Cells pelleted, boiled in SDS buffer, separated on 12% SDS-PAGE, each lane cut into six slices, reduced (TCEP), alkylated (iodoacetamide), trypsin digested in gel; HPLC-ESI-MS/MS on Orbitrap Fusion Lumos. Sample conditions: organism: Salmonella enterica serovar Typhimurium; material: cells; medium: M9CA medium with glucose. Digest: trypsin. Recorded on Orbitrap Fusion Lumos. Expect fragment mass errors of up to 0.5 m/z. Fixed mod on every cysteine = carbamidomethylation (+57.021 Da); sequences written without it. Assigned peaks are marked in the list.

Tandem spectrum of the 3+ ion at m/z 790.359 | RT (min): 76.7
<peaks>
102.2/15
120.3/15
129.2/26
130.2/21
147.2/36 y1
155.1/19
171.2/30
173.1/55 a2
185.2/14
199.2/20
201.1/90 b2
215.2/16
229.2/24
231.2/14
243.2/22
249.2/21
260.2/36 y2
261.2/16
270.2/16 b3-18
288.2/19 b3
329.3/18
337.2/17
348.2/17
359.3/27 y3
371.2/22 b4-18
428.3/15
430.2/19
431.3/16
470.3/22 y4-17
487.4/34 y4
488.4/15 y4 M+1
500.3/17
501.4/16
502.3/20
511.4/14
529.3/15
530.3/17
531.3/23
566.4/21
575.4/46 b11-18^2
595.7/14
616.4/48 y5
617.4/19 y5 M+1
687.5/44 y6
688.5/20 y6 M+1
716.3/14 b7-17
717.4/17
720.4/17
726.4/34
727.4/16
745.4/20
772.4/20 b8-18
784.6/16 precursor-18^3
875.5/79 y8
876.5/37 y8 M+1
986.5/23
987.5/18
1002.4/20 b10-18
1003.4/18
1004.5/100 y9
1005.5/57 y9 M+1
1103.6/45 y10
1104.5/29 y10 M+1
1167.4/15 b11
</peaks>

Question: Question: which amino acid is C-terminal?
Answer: Lysine, K.

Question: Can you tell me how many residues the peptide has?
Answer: A total of 22 residues.

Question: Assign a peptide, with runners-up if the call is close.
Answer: {"AESTDDNGETM(ox)VVESTAEQVLK": "high"}